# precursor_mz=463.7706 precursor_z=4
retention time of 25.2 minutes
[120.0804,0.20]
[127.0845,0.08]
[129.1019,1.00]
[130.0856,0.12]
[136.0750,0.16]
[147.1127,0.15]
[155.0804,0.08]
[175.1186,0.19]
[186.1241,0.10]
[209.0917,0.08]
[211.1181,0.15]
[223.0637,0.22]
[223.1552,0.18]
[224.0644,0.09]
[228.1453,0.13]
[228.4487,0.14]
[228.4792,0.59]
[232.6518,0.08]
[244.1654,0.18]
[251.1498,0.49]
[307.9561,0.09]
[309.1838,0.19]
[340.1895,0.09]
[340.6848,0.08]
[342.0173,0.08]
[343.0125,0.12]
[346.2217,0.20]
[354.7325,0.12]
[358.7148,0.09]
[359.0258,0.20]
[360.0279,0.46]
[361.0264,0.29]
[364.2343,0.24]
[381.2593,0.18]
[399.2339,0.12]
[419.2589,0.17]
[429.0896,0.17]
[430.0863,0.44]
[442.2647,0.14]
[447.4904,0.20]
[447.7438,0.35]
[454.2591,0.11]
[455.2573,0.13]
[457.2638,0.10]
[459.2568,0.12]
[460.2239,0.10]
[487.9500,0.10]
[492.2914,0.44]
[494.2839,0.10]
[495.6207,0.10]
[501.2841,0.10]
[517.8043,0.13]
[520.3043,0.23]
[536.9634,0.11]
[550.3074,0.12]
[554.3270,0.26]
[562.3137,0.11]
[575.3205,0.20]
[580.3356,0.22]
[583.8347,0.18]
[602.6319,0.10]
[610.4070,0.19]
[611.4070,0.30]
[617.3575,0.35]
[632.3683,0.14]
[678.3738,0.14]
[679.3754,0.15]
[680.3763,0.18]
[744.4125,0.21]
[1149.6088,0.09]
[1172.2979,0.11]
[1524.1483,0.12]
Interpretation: HLLQPPPRPAQPTSGKK
ID confidence: 99%
Modified residues: none
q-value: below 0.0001
Protein match: Integrator complex subunit 9 (INTS9, Q9NV88)
Order not fixed by the main ion series: H1-L2, P7-R8, P9-A10, S14-K16
Peak labels:
129.1019	y1-H2O
130.0856	y1-NH3
147.1127	y1
223.1552	a2
251.1498	b2
309.1838	y6++
346.2217	b3-H2O
364.2343	b3
419.2589	y4
454.2591	y13+++
457.2638	y9++
492.2914	b4
520.3043	y5
550.3074	internal PRPAQ
554.3270	b10++
575.3205	y11-NH3++
583.8347	y11++
617.3575	y6
632.3683	y12++

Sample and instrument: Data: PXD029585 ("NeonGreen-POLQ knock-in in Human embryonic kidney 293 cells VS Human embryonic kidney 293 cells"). The sample was obtained from Homo sapiens. The sample: strain: HEK-293T; material: nuclear extract; extract: mNeonGreen-Trap immunoprecipitation. Protein cleavage by trypsin. Setup: Orbitrap Exploris 480, HCD.